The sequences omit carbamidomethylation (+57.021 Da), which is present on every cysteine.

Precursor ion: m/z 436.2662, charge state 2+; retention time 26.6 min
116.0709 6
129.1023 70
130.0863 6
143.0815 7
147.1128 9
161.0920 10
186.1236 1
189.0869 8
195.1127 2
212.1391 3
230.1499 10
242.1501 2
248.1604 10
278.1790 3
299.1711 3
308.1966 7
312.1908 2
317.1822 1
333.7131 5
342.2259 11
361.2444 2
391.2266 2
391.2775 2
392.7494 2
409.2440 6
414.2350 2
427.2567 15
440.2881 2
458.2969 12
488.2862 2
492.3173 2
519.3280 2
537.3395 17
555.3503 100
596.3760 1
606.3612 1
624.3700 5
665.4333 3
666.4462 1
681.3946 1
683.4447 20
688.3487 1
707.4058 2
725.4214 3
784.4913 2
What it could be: {"STKPPLTK": "very high"}
PTMs: none
Chemical formula: C39H70N10O12
Intensity explained: 91%
Backbone bonds with an ion: 7 of 7
Protein's organism: Homo sapiens
Order taken from the database: none
Explained peaks:
m/z 129.1023: y1-H2O
m/z 130.0863: y1-NH3
m/z 147.1128: y1
m/z 161.0920: a2
m/z 189.0869: b2
m/z 195.1127: int(PP)
m/z 230.1499: y2-H2O
m/z 248.1604: y2
m/z 278.1790: y5++
m/z 299.1711: b3-H2O
m/z 308.1966: int(PPL)
m/z 312.1908: int(PLT)
m/z 317.1822: b3
m/z 333.7131: y6-NH3++
m/z 342.2259: y6++
m/z 361.2444: y3
m/z 392.7494: y7++
m/z 409.2440: int(PPLT)
m/z 414.2350: b4
m/z 427.2567: p-H2O++
m/z 440.2881: y4-H2O
m/z 458.2969: y4
m/z 537.3395: y5-H2O
m/z 555.3503: y5
m/z 596.3760: a6
m/z 606.3612: b6-H2O
m/z 624.3700: b6
m/z 665.4333: y6-H2O
m/z 683.4447: y6
m/z 707.4058: b7-H2O
m/z 725.4214: b7
m/z 784.4913: y7

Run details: The material is from Homo sapiens. Peptide fragmentation: HCD.